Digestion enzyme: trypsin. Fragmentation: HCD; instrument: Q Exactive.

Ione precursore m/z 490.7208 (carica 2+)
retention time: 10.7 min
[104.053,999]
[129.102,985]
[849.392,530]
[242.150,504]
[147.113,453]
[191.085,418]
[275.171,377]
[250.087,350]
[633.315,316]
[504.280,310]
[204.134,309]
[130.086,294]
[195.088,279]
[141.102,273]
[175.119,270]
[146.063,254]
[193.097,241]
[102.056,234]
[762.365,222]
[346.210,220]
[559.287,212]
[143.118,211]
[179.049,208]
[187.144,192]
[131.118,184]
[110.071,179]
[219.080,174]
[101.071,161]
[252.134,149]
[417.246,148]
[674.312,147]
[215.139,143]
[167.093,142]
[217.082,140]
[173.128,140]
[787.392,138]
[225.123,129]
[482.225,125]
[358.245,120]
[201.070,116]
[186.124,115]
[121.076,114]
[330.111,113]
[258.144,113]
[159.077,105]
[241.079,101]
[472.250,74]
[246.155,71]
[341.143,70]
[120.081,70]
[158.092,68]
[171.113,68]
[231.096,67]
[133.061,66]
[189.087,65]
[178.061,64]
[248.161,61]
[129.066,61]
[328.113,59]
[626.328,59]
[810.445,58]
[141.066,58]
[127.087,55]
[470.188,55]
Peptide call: MSEESAAAGK [0.99]
Modified residues: none | Chemical formula: C38H65N11O17S | Calculated mass: 979.4281 Da | Precursor error: -1.0 ppm | Share of listed intensity explained: 50% | Precursor neutral mass: 979.427 Da
Fragment assignments: 102.056 = E immonium; 104.053 = M immonium; 129.102 = y1-H2O; 130.086 = y1-NH3; 147.113 = y1; 186.124 = y2-H2O; 191.085 = a2; 201.070 = b2-H2O; 204.134 = y2; 219.080 = b2; 258.144 = y3-NH3; 275.171 = y3; 330.111 = b3-H2O; 346.210 = y4; 417.246 = y5; 504.280 = y6; 633.315 = y7; 762.365 = y8; 849.392 = y9